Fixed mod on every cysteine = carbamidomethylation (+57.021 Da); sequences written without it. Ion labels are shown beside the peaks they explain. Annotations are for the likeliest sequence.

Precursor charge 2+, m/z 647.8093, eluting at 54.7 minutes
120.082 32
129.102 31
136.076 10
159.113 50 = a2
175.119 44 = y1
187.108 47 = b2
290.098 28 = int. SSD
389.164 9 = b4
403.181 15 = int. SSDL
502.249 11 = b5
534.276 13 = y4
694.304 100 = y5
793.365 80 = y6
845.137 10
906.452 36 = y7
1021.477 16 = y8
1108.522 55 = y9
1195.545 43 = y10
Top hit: VSSDLVCVMER
Certainty: firm
Lower-ranked matches: none in contention
Modified residues: only the fixed ones | Molecular formula: C52H91N15O19S2 | Calculated monoisotopic mass: 1293.6057 Da | Share of listed intensity explained: 87% | Bond coverage: 8 of 10 | Neutral mass: 1293.604 Da | Stretches of unproven order: V8-E10

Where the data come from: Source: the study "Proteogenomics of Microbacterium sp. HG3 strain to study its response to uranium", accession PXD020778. The sample material stems from Microbacterium sp. Sample details: strain: HG3. Proteolysis: trypsin. Note that the instrument was Q Exactive HF.